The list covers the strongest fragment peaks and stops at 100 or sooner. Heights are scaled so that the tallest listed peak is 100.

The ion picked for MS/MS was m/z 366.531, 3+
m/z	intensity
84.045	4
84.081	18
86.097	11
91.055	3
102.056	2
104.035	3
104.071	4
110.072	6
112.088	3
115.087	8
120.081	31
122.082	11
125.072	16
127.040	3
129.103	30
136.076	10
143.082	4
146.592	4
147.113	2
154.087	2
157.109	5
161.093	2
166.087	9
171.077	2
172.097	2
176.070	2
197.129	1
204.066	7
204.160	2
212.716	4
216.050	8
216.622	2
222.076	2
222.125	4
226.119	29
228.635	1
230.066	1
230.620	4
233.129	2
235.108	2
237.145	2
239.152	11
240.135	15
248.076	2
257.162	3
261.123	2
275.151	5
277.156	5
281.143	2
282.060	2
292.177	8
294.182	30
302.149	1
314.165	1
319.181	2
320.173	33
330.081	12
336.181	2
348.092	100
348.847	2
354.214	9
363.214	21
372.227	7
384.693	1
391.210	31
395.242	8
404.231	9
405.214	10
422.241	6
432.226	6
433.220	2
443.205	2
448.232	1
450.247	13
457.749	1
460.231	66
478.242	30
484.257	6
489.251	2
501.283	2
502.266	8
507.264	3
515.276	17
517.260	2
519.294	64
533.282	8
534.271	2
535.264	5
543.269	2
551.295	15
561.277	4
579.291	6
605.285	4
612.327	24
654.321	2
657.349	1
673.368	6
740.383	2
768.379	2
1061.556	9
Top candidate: RYASTPQKF - 99%
PTMs: none | Chemical formula: C50H76N14O14 | Theoretical neutral mass: 1096.5665 Da | Cleavages seen: 7 of 8 | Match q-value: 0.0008 | Protein: [Pyruvate dehydrogenase [acetyl-transferring]]-phosphatase 1, mitochondrial (PDP1, Q9P0J1) | Precursor neutral mass: 1096.571 Da
Fragment matches: 84.045 [Q-NH3 immonium], 84.081 [K-NH3 immonium], 112.088 [R-NH3 immonium], 120.081 [F immonium], 136.076 [Y immonium], 166.087 [y1], 226.119 [int(PQ)], 230.620 [b4-H2O 2+], 235.108 [int(YA)], 257.162 [int(QK)], 277.156 [y2-NH3], 281.143 [b5-H2O 2+], 292.177 [a2], 294.182 [y2], 320.173 [b2], 354.214 [int(PQK)], 363.214 [a3], 391.210 [b3], 404.231 [y3-H2O], 405.214 [y3-NH3], 422.241 [y3], 450.247 [a4], 457.749 [b8-H2O 2+], 460.231 [b4-H2O], 478.242 [b4], 501.283 [y4-H2O], 502.266 [y4-NH3], 519.294 [y4], 551.295 [a5], 561.277 [b5-H2O], 579.291 [b5]

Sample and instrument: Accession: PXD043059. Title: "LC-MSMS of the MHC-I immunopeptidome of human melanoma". Organism of origin: Homo sapiens. Recorded for this sample: extract: MHC class I immunoprecipitated peptides. These are peptides measured without any protease digest. Which instrument? orbitrap.